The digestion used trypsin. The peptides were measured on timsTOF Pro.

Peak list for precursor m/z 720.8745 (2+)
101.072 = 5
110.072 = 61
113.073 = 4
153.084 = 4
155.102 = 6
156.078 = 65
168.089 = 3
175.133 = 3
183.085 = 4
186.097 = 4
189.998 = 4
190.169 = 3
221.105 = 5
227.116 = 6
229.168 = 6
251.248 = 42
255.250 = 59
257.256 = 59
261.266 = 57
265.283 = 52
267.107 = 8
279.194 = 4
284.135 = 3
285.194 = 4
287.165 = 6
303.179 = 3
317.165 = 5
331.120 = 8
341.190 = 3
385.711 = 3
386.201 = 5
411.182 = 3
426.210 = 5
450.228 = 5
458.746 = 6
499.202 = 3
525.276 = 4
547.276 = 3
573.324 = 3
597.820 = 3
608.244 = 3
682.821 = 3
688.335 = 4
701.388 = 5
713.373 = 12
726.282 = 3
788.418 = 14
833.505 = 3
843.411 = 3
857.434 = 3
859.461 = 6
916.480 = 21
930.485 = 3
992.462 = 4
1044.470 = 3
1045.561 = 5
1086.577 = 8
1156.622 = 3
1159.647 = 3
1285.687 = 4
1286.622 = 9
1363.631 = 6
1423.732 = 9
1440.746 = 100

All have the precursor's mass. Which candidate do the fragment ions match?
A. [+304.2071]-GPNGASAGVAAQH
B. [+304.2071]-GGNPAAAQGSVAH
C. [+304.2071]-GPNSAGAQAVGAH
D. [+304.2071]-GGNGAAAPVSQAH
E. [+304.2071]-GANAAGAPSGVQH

Result: A, [+304.2071]-GPNGASAGVAAQH.

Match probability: 99%
Matched peaks:
| m/z | ion |
|---|---|
| 101.072 | Imm-Q |
| 110.072 | Imm-H |
| 156.078 | y1 |
| 267.107 | y2-NH3 |
| 284.135 | y2 |
| 426.210 | y4 |
| 525.276 | y5 |
| 573.324 | b3 |
| 701.388 | b5 |
| 788.418 | b6 |
| 859.461 | b7 |
| 916.480 | b8 |
| 1086.577 | b10 |
| 1285.687 | b12 |
| 1440.746 | prec |